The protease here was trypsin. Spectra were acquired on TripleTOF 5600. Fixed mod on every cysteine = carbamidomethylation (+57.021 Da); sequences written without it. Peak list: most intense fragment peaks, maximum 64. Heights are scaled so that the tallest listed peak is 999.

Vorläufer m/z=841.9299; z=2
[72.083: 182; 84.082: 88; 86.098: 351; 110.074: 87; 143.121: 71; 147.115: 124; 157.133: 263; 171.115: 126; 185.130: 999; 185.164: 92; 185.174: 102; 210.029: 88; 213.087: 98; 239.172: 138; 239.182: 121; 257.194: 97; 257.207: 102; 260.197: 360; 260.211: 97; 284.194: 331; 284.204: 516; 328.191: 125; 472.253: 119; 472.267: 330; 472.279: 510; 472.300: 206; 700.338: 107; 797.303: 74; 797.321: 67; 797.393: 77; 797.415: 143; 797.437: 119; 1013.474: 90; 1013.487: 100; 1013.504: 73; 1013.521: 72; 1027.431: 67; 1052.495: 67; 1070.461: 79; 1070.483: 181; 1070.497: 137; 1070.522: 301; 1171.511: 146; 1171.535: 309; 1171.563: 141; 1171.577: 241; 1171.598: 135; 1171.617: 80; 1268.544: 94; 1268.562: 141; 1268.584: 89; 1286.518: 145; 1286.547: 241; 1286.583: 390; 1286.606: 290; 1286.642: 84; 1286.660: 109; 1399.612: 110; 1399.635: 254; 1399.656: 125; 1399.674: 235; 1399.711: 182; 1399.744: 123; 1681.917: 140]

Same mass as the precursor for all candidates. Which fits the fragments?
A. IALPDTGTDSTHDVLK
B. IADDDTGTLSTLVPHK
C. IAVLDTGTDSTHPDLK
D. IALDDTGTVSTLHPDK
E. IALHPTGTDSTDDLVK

The answer is IAVLDTGTDSTHPDLK, option C.

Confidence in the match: high, 99%
Assigned peaks: 72.083 is V immonium, 84.082 is K-NH3 immonium, 86.098 is L/I immonium, 110.074 is H immonium, 147.115 is y1, 157.133 is a2, 171.115 is internal-AV, 185.130 is b2, 213.087 is internal-PD, 260.197 is y2, 284.194 is b3, 472.279 is y4, 700.338 is y13^2+, 797.415 is y7, 1013.487 is y9, 1052.495 is y10-H2O, 1070.522 is y10, 1171.563 is y11, 1268.584 is y12-H2O, 1286.583 is y12, 1399.674 is y13